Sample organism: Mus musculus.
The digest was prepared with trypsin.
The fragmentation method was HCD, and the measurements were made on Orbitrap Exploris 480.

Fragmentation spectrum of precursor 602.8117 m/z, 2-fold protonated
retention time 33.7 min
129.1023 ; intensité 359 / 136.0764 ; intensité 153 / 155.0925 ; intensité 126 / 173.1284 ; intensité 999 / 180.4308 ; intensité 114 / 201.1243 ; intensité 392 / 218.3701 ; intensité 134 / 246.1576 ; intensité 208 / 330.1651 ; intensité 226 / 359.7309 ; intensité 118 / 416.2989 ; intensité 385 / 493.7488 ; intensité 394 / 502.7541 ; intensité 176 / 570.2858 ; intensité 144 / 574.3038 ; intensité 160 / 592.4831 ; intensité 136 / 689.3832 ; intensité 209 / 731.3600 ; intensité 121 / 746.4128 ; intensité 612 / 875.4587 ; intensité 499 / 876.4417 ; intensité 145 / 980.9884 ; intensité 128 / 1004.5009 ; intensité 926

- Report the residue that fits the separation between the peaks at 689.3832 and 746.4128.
  Difference 57.0296, in line with glycine (G) (residue mass 57.0215).

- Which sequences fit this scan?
  SIEEGSADLRK
Confidence: 99%

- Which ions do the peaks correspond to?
  y3 416.2989 | y6 689.3832 | y7 746.4128 | y8 875.4587 | y9 1004.5009 | y9++ 502.7541 | b2 201.1243 | b3 330.1651 | y1-H2O 129.1023 | y9-H2O++ 493.7488 | a2 173.1284

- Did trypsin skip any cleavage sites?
  The sequence shows 1: after R10.

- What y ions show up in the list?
  y3, y6, y7, y8 and y9.

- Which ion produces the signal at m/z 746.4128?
  Ion: y7. m/z: 746.4128. Corresponds to the last 7 residues (GSADLRK), charge 1+.